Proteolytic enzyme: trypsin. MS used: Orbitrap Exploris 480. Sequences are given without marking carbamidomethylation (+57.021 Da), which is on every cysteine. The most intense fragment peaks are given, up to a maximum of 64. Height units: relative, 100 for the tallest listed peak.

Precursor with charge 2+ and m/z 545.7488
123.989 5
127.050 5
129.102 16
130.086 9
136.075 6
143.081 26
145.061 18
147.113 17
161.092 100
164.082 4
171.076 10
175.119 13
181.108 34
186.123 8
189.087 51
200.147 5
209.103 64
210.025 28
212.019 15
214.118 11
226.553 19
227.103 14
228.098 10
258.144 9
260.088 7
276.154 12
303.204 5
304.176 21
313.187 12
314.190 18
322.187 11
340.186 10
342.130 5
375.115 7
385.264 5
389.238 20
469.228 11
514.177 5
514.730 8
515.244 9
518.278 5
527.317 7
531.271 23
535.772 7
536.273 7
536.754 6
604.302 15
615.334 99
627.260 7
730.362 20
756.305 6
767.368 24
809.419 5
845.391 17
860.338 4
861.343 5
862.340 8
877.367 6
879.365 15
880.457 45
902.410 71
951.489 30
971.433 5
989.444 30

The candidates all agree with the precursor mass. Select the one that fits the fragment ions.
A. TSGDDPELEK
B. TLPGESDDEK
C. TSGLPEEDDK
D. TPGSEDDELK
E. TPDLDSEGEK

Answer A: TSGDDPELEK. Matched b and y ions per candidate: 10 for A, 3 for B, 5 for C, 3 for D and 3 for E.

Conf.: secure
Fragment ions: a2 (161.092); y5 (615.334); y8 (902.410); b2 (189.087); y9 (989.444); y3 (389.238); y6 (730.362); int(SG) (145.061); y7 (845.391); y1 (147.113); y1-H2O (129.102); int(PE) (227.103); y2 (276.154); int(PELE) (469.228); b2-H2O (171.076); b3-H2O (228.098); int(PEL) (340.186); y2-H2O (258.144); y1-NH3 (130.086); int(SGDD) (375.115); int(SGD) (260.088); y9-H2O (971.433); int(DPE) (342.130); y4 (518.278); int(SG-H2O) (127.050)